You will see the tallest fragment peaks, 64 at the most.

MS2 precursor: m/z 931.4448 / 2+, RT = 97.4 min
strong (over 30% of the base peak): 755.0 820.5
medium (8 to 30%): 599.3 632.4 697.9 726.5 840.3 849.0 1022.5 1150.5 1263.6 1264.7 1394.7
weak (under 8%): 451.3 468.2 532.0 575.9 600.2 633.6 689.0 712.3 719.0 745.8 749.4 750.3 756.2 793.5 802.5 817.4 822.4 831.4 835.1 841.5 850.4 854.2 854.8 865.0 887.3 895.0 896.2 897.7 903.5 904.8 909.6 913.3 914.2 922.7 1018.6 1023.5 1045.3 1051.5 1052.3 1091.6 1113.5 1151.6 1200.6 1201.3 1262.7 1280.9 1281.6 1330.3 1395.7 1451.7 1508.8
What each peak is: y_5 468.2, y_6 599.3, y_7 712.3, y_8 840.3, y_10 1113.5, b_4 749.4, b_5 909.6, b_6 1022.5, b_7 1150.5, b_8 1263.6, b_9 1394.7, b_10 1451.7, b_11 1508.8, y_6 iso1 600.2, y_8 iso1 841.5, b_6 iso1 1023.5, b_7 iso1 1151.6, b_8 iso1 1264.7, b_9 iso1 1395.7
Call: [TMTpro]-VTDEC[Carbamidomethyl]IQIMGGMGF, almost certain, 99%
Modified residues: a TMTpro tag on the N-terminus and carbamidomethylation on C5; Calculated monoisotopic mass: 1860.8745 Da; Error: +0.3 ppm; Share of listed intensity explained: 31%; Bond coverage: 8 of 13; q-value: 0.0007; Protein match: Very long-chain specific acyl-CoA dehydrogenase, mitochondrial (ACADVL, P49748); Protein positions: 429-442; Taxon: Homo sapiens

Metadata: Source species: Homo sapiens. Enzyme used for proteolysis: trypsin. The fragmentation method was CID, and the measurements were made on Orbitrap Eclipse. Fragments were measured at unit resolution, so match them within 0.5 m/z.